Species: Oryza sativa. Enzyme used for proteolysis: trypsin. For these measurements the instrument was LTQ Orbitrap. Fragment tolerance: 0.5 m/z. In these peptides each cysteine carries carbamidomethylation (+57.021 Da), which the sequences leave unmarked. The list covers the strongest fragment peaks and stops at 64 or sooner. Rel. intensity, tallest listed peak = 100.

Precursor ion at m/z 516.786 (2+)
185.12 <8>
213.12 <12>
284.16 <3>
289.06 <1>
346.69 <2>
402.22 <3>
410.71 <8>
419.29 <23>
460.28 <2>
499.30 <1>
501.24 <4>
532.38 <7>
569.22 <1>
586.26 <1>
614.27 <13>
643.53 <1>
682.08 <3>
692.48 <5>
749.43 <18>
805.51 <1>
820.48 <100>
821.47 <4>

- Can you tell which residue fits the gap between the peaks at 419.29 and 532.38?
  Gap: 113.09 | Match: leucine or isoleucine (L/I) | Residue mass: 113.08

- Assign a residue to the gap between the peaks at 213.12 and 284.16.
  Subtraction gives 71.04, which matches the residue mass of alanine (A) (71.04).

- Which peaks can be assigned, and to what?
    419.29 y3
  532.38 y4
  692.48 y5
  749.43 y6
  820.48 y7
  410.71 y7(2+)
  460.28 y8(2+)
  213.12 b2
  284.16 b3
  501.24 b5
  614.27 b6
  402.22 y3-17
  185.12 a2
  821.47 y7 13C

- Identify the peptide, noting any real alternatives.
  * LVAGCIPFR (confidence 99%)